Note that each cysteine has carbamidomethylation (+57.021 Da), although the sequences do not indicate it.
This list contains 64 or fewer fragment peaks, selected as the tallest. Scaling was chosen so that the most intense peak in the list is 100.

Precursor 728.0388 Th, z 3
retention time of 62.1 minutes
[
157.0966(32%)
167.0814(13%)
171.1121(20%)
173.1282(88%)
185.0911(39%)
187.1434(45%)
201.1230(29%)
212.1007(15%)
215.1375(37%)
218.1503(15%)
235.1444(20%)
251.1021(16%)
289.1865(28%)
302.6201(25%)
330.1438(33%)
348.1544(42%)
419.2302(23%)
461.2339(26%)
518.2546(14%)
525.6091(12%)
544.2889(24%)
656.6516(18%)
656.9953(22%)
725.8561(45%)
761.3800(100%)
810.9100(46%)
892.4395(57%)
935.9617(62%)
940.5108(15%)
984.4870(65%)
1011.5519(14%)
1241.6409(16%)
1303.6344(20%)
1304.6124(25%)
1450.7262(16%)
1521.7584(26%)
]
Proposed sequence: ITPSYVAFTDEERLVGDAAK 99%
Modified residues: none; Elemental formula: C97H152N24O33; Theoretical neutral mass: 2181.0954 Da; Error: -0.4 ppm; Matched intensity: 76%; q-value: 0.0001; From protein: Endoplasmic reticulum chaperone BIP (ASPBRDRAFT_25437, A0A1L9V1X6); Organism: Aspergillus brasiliensis
Matched peaks:
761.3800: y14++
984.4870: y18++
935.9617: y17++
892.4395: y16++
810.9100: y15++
187.1434: a2
725.8561: y13++
348.1544: int(PSY)
185.0911: int(PS)
215.1375: b2
330.1438: int(PSY-H2O)
157.0966: int(VG)
201.1230: y2-NH3
289.1865: y3
1521.7584: y14
461.2339: y5
544.2889: y10++
419.2302: int(VAFT)
171.1121: int(VA)
1303.6344: y12
251.1021: int(SY)
1450.7262: y13
940.5108: y9-H2O
218.1503: y2
167.0814: int(PS-H2O)

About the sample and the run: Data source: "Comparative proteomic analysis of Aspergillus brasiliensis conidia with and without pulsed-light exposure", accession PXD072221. The sample is from Aspergillus brasiliensis CBS 101740. Experimental condition: strain: CBS 101740; material: conidia; treatment: pulsed light; dose: 1.24 J/cm2. The protease here was trypsin. Spectra from Q Exactive HF.